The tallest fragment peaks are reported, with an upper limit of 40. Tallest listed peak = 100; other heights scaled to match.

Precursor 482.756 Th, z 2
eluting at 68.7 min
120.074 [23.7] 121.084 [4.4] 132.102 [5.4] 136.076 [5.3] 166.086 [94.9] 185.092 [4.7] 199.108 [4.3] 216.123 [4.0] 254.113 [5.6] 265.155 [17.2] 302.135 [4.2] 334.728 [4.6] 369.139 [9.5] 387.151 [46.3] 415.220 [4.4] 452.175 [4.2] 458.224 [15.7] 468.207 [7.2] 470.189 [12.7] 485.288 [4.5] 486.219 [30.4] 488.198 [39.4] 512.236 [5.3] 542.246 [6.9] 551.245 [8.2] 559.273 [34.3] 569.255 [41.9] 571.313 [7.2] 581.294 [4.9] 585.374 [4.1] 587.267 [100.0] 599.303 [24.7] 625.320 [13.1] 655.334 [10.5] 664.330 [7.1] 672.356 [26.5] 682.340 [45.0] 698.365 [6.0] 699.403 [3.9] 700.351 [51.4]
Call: TPSSDVLVF, 0.99
PTMs: none; Elemental formula: C44H69N9O15; Monoisotopic mass: 963.4913 Da; Matched intensity: 77%; Backbone bonds with an ion: 5 of 8; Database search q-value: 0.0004; Precursor neutral mass: 963.497 Da; Order taken from the database: T1-P2, S3-D5
Peak identities:
166.086,y1
185.092,int PS
199.108,b2
265.155,y2
302.135,int SDV
387.151,int PSSD
415.220,int SDVL
470.189,b5-H2O
486.219,int PSSDV
488.198,b5
559.273,a6
569.255,b6-H2O
587.267,b6
599.303,int PSSDVL
672.356,a7
682.340,b7-H2O
700.351,b7

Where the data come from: Taxonomy: Homo sapiens. Recorded for this sample: strain: C1R.B*35:01; material: B-lymphoblastoid cells; genotype: transfected with HLA-B*35:01; treatment: uninfected; extract: HLA class I peptides immunopurified with W6/32 antibody; fraction: pool 6. A protease was not used on the sample before the peptides were measured. The instrument used was Q Exactive.